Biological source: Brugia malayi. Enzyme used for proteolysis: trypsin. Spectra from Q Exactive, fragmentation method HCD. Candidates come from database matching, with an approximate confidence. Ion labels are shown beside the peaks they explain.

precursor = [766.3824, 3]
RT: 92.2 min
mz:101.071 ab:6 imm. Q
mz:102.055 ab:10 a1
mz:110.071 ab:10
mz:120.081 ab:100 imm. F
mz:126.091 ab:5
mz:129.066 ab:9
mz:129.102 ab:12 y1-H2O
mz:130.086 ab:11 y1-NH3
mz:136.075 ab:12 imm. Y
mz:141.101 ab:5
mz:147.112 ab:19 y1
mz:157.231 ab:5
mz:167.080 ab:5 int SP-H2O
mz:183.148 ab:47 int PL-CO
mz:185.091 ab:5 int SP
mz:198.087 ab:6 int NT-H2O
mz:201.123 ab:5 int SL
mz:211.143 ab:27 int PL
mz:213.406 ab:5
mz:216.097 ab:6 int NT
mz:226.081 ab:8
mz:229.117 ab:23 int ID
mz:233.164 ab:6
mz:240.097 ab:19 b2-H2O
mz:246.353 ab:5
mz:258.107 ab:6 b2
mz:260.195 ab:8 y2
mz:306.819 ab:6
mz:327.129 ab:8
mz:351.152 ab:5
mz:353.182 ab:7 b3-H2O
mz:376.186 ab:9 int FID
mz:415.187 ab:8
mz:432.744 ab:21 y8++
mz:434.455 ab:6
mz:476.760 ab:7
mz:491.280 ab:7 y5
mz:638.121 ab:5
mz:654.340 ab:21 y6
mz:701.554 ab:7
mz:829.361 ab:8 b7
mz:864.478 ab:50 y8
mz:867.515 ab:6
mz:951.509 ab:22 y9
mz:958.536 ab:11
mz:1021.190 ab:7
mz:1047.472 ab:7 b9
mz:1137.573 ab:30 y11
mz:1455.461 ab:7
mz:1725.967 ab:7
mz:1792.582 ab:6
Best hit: EQLNENTAFIDASPLYGSSLK
Assignment confidence: very high
Modifications: none | Monoisotopic mass: 2296.1223 Da | Precursor mass error: +1.3 ppm | Bond coverage: 10 of 20 | Order not shown by the fragments: E1-Q2, L3-T7, A8-F9, D11-A12, P14-L15, G17-S19